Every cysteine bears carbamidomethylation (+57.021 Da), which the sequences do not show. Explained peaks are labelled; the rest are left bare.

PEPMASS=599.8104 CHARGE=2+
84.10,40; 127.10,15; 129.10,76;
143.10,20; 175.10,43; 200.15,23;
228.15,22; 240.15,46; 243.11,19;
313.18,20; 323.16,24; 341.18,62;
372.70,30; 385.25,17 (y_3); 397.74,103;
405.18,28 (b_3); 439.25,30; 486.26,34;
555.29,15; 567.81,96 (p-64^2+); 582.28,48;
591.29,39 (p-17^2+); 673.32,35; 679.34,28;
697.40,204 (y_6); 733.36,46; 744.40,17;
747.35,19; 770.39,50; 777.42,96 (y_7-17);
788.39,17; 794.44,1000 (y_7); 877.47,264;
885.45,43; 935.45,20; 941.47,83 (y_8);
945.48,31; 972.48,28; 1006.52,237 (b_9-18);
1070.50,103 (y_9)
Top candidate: KEM(+15.99)PPTNPIR [90%]
Modified residues: oxidation on M3; Molecular formula: C51H87N15O16S; Calculated monoisotopic mass: 1197.6176 Da; Error: -9.5 ppm; Matched intensity: 60%; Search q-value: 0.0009; Protein: 14-3-3 protein sigma (SFN, P31947); Protein positions: 160-169; Species: Homo sapiens; Order not fixed by the main ion series: P5-N7, P8-R10

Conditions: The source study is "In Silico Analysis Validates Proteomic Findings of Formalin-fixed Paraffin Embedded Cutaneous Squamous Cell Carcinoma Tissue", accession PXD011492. The biological material was derived from Homo sapiens. Sample details: material: skin tissue, formalin-fixed paraffin-embedded, laser-capture microdissected; clinical group: normal skin. Enzymatic digestion was performed using trypsin. Instrument used: LTQ Orbitrap.